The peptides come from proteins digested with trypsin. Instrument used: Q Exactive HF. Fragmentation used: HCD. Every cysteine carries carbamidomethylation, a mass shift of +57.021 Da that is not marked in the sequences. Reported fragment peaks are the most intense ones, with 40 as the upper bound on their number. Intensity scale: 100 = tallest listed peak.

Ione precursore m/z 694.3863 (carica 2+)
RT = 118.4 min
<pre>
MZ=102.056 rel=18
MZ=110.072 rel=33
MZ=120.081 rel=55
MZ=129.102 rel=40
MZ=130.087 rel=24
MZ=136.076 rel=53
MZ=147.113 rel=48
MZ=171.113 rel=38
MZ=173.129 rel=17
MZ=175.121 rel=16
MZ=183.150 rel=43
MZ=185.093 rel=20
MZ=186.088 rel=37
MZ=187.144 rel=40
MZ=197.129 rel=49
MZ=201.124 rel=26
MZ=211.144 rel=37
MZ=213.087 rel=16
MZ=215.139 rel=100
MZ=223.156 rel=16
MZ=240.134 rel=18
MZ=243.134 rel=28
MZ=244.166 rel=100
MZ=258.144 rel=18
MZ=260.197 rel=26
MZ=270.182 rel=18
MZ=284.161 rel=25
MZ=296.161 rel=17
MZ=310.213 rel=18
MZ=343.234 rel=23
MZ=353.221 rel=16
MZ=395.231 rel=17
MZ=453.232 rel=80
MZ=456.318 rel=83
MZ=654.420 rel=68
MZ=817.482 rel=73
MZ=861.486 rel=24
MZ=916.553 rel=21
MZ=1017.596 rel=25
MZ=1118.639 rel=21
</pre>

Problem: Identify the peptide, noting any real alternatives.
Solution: EIANVGSNFLVPK - 99%

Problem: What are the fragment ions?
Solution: 147.113: y1; 244.166: y2; 343.234: y3; 456.318: y4; 861.486: y8; 243.134: b2; 129.102: y1-H2O; 130.087: y1-NH3; 296.161: b3-H2O; 102.056: a1; 215.139: a2; 310.213: internal-LVP; 120.081: F immonium
Probable second peptide in the scan: IGVTTVYPTPVIK, charge 2, m/z 694.42; its peaks: 171.113: b2; 260.197: y2; 270.182: b3; 654.420: y6; 817.482: y7; 916.553: y8; 1017.596: y9; 1118.639: y10